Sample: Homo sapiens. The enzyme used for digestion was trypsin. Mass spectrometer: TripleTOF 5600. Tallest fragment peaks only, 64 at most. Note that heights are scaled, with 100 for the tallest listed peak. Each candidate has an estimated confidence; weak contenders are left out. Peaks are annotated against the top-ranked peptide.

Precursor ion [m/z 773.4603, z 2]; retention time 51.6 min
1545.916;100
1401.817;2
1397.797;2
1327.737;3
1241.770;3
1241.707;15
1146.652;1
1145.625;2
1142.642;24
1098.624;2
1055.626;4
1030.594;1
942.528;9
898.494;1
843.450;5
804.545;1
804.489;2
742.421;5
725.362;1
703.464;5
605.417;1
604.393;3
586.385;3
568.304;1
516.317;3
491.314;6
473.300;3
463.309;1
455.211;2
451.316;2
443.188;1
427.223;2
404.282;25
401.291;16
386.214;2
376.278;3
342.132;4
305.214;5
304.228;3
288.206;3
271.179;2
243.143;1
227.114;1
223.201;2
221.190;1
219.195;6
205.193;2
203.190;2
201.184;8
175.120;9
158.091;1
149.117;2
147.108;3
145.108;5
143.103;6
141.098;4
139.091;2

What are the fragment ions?
175.12: y1 +R, 288.21: y2 +L, 401.29: y3 +I, 516.32: y4 +D, 742.42: y6 +PE, 843.45: y7 +T, 942.53: y8 +V, 1055.63: y9 +I, 1142.64: y10 +S, 404.28: b1 +[+304.2054]-V, 491.31: b2 +S, 604.39: b3 +I, 703.46: b4 +V, 1030.59: b7 +TPE, 1145.63: b8 +D, 158.09: y1-17, 271.18: y2-17, 473.30: b2-18, 586.39: b3-18, 1545.92: parent, 342.13: internal-PED, 427.22: internal-VTPE, 455.21: internal-PEDI, 305.21: intact tag

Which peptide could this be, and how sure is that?
  [+304.2054]-VSIVTPEDILR - 99%